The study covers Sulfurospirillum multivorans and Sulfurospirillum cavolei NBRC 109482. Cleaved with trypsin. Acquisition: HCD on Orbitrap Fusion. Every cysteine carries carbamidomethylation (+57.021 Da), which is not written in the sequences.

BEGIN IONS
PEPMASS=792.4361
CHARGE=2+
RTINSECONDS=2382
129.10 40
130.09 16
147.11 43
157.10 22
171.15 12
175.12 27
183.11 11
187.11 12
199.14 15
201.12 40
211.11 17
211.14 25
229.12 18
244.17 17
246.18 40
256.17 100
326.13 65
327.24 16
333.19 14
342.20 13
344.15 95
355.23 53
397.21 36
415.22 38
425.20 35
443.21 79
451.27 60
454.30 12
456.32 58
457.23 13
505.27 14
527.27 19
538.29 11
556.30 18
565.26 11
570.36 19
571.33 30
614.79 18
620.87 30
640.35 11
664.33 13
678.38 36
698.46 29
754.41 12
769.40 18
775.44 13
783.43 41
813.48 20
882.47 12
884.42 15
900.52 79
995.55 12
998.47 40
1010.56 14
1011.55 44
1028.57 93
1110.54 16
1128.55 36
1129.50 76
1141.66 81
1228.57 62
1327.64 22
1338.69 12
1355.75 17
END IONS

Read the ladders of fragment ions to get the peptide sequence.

The precursor appears at m/z 792.4361 with charge 2+; its neutral mass is 1582.858 Da.

y fragments, read from the C-terminus, starting with one water and one proton (19.018):
y1 147.11: +128.09 = K
y2 246.18: +99.07 = V
y4 456.32: +210.14 = a gap that fits L/I + P (order open)
y5 570.36: +114.04 = N
y6 698.46: +128.10 = K
y7 813.48: +115.02 = D
y8 900.52: +87.04 = S
y9 1028.57: +128.05 = Q
y10 1141.66: +113.09 = L/I
y12 1355.75: +214.09 = a gap that fits D + V (order open)
Going from the last y ion to the whole peptide (MH+): 228.11 = a gap that fits D + L/I, or E + V (order open)

b series, N-terminal end first, starting from the mass of a proton (1.007):
b2 229.12: +228.11 = a gap that fits D + L/I, or E + V, or M + P (order open)
b3 344.15: +115.03 = D
b4 443.21: +99.06 = V
b5 556.30: +113.09 = L/I
b 1128.55: +572.25 = a stretch of undetermined residues
b 1338.69: +210.14 = a gap that fits L/I + P (order open)
The last b ion falls 227.16 short of MH+ minus water, which corresponds to a gap that fits K + V (order open)

So far the sequence reads [228.11]DVLQSDKN[210.14]VK, with masses in place of the unread parts. Leu and Ile weigh the same, so both are written L.

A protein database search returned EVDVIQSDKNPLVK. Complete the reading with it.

228.11: EV, 228.111 by calculation
210.14: PL, 210.137 by calculation
Its calculated mass is 1582.857 Da, and the precursor gives 1582.858.

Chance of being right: 0.99
Fragment matches: y1-H2O+ 129.10, y1-NH3+ 130.09, y1+ 147.11, a2+ 201.12, b2-H2O+ 211.11, int(PL) 211.14, b2+ 229.12, y2+ 246.18, b3-H2O+ 326.13, b3+ 344.15, a4+ 415.22, b4-H2O+ 425.20, b4+ 443.21, y4+ 456.32, b5-H2O+ 538.29, b5+ 556.30, y5+ 570.36, y10++ 571.33, y11++ 620.87, y12++ 678.38, y6+ 698.46, p-H2O++ 783.43, y7+ 813.48, y8+ 900.52, y9-H2O+ 1010.56, y9-NH3+ 1011.55, y9+ 1028.57, b10-H2O+ 1110.54, b10+ 1128.55, y10+ 1141.66, b12+ 1338.69, y12+ 1355.75